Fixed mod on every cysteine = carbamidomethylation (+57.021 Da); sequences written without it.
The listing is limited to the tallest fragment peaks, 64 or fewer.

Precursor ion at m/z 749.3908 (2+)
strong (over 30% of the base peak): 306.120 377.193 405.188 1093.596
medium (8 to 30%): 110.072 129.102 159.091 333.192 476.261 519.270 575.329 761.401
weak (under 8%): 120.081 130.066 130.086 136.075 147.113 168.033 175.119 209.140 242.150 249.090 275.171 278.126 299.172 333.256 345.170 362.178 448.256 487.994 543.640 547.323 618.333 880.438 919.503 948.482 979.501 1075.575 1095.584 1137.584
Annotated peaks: 110.072 (H immonium), 129.102 (y(1)-H2O), 130.086 (y(1)-NH3), 147.113 (y(1)), 159.091 (W immonium), 278.126 (a(3)), 306.120 (b(3)), 333.192 (y(2)), 377.193 (a(4)), 405.188 (b(4)), 476.261 (internal PGAHL), 519.270 (y(3)), 575.329 (internal PGAHLV), 618.333 (y(4)), 880.438 (b(9)), 979.501 (b(10)), 1093.596 (y(9))
Call: [Gln->pyro-Glu]-QGHVPGAHLVWWK (confidence 0.99)
Theoretical neutral mass: 1496.7677 Da | Error: -0.4 ppm | Matched intensity: 88% | Bonds covered: 6 of 12 | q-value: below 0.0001 | From protein: Sulfurtransferase (NVIE_000340, A0A060HM05) | Measured neutral mass: 1496.767 Da | Order not fixed by the main ion series: Q1-H3, P5-L9

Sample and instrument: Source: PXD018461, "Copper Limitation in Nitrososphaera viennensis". Species: Nitrososphaera viennensis EN76. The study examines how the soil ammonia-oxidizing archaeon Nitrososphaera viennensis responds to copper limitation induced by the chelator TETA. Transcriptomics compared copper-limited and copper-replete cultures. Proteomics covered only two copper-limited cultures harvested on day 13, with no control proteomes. Sample details: strain: EN76; material: cells; treatment: copper limitation (TETA chelator); time: 13 days; extract: TRIzol protein extract. Digestion of the proteins employed trypsin. The instrument used was Q Exactive Plus. Where isotope peaks gave a fragment's charge, it was converted to its singly charged m/z.